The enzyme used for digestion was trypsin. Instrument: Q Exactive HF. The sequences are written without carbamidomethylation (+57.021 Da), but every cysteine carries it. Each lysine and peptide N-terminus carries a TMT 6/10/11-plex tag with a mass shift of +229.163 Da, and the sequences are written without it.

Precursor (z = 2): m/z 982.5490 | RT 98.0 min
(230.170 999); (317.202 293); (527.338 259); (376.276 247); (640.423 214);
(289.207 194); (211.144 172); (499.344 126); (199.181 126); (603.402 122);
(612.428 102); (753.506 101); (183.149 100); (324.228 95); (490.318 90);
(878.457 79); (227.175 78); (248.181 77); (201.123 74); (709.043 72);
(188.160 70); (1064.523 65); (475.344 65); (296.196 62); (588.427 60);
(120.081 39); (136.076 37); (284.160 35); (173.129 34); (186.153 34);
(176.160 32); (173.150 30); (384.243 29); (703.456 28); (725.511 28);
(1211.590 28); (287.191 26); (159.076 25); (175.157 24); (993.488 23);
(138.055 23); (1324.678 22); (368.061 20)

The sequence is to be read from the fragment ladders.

The 2+ precursor at m/z 982.5490 corresponds to a neutral mass of 1963.083 Da.

y series from the C-terminal end, starting value H2O + H+ (19.018):
y1 376.276: +357.258 = K(+229.16)
y2 490.318: +114.042 = N
y3 603.402: +113.084 = L/I
y5 878.457: +275.055 = a gap that may be C(+57.02) + D (this step gives no order)
y6 993.488: +115.031 = D
y7 1064.523: +71.035 = A
y8 1211.590: +147.067 = F
y9 1324.678: +113.088 = L/I
Mass difference, last y ion to MH+: 639.41 = a gap of unknown composition

Start at 1.007 (a proton) and follow the b series from the N-terminus:
b1 317.202: +316.195 = S with the terminal +229.16
b3 527.338: +210.136 = a gap that may be L/I + P (this step gives no order)
b4 640.423: +113.085 = L/I
b5 753.506: +113.083 = L/I

These singly charged ions give only part of the sequence: S<210.136>LLFAD<275.055>LNK. Each L may be isoleucine.

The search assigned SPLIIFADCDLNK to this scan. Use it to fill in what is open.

PL weighs 210.137, for the gap of 210.136.
C[Carbamidomethyl]D weighs 275.058, for the gap of 275.055.
Whole peptide: calculated 1963.085 Da, measured 1963.083.

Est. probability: 99%
Matched peaks:
230.170  whole tag
317.202  b1
527.338  b3
376.276  y1
640.423  b4
289.207  a1
211.144  internal PL
499.344  a3
199.181  internal LI-CO
603.402  y3
612.428  a4
753.506  b5
183.149  internal PL-CO
324.228  internal PLI
490.318  y2
878.457  y5
227.175  internal LI
1064.523  y7
120.081  imm F
725.511  a5
1211.590  y8
993.488  y6
1324.678  y9